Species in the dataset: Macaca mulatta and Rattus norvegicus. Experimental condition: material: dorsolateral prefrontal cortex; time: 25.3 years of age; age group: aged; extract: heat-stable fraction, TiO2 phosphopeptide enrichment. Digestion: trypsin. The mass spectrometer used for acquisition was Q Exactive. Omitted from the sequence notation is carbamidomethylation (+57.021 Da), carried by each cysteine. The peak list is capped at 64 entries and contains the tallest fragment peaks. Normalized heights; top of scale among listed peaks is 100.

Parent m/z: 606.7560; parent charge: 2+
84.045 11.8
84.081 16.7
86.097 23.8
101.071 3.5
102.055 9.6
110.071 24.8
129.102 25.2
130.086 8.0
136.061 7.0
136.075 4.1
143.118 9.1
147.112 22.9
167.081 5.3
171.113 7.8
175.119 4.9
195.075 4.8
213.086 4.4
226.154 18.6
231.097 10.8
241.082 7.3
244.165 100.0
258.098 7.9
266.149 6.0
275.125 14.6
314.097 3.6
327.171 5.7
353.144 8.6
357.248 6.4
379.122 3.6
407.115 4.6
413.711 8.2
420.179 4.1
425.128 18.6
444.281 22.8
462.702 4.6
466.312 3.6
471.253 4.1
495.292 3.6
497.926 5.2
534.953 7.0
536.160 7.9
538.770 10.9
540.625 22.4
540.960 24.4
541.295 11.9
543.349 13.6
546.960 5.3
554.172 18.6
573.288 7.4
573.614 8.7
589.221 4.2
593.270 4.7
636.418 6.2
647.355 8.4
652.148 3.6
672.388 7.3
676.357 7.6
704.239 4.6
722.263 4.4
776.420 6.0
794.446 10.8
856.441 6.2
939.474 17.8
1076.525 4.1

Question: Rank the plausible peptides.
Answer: EES[Phospho]DEVSLPK
Match probability: 99%

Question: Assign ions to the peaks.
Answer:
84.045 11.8 Imm-E-H2O
84.081 16.7 Imm-K-NH3
86.097 23.8 Imm-L/I
101.071 3.5 ?
102.055 9.6 a1
110.071 24.8 ?
129.102 25.2 y1-H2O
130.086 8.0 y1-NH3
136.061 7.0 ?
136.075 4.1 ?
143.118 9.1 ?
147.112 22.9 y1
167.081 5.3 ?
171.113 7.8 ?
175.119 4.9 ?
195.075 4.8 ?
213.086 4.4 ?
226.154 18.6 y2-H2O
231.097 10.8 a2
241.082 7.3 b2-H2O
244.165 100.0 y2
258.098 7.9 ?
266.149 6.0 ?
275.125 14.6 ?
314.097 3.6 ?
327.171 5.7 ?
353.144 8.6 ?
357.248 6.4 y3
379.122 3.6 ?
407.115 4.6 ?
413.711 8.2 ?
420.179 4.1 ?
425.128 18.6 ?
444.281 22.8 y4
462.702 4.6 ?
466.312 3.6 ?
471.253 4.1 ?
495.292 3.6 ?
497.926 5.2 ?
534.953 7.0 ?
536.160 7.9 ?
538.770 10.9 ?
540.625 22.4 ?
540.960 24.4 ?
541.295 11.9 ?
543.349 13.6 y5
546.960 5.3 ?
554.172 18.6 ?
573.288 7.4 ?
573.614 8.7 ?
589.221 4.2 ?
593.270 4.7 ?
636.418 6.2 ?
647.355 8.4 ?
652.148 3.6 b5-H2O
672.388 7.3 y6
676.357 7.6 ?
704.239 4.6 ?
722.263 4.4 ?
776.420 6.0 ?
794.446 10.8 ?
856.441 6.2 y8-H3PO4
939.474 17.8 ?
1076.525 4.1 ?

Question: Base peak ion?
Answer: What appears at m/z 244.165 is y2, namely the last 2 residues (PK), charge 1+.

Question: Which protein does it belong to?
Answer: Ectopic P-granules 5 autophagy tethering factor (EPG5, F7ETL8, Macaca mulatta), residues 34 to 43 (other genes whose proteins hold it: 2).

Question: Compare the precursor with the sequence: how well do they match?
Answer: The mass error is +1.3 ppm, as the calculated m/z is 606.7552.